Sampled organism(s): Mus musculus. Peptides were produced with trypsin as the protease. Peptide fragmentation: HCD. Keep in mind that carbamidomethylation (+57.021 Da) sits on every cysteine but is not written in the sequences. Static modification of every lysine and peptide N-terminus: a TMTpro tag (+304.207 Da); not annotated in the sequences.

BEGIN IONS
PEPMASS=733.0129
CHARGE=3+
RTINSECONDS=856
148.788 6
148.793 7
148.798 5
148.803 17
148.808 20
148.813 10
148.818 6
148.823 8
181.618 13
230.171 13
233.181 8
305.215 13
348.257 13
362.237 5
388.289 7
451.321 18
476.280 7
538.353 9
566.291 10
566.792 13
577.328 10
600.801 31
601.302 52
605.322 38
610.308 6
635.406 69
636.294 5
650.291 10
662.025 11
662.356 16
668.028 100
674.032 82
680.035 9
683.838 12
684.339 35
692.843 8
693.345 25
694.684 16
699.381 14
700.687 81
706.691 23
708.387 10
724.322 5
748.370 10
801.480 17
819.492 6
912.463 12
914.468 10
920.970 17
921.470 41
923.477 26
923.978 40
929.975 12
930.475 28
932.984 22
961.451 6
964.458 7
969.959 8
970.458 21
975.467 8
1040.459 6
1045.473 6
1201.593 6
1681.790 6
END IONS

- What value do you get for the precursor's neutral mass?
  Result 2196.017 Da; calc: (m/z − 1.00728) × 3.

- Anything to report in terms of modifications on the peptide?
  Yes, as follows: phosphorylation on S9 and phosphorylation on S11.

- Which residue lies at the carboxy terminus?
  Lysine, K.

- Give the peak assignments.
  * 451.321 = y1 +K
* 538.353 = y2 +S
* 635.406 = y3 +P
* 362.237 = b1 +G
* 476.280 = b2 +N
* 605.322 = b3 +E
* 975.467 = b7
* 566.291 = b8++ +R
* 801.480 = y5-H3PO4
* 600.801 = b9-H3PO4++
* 577.328 = a3
* 305.215 = intact tag
* 566.792 = b8++ M+1

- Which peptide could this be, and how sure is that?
    GNEPGSERS[Phospho]PS[Phospho]PSK (prob. 98%)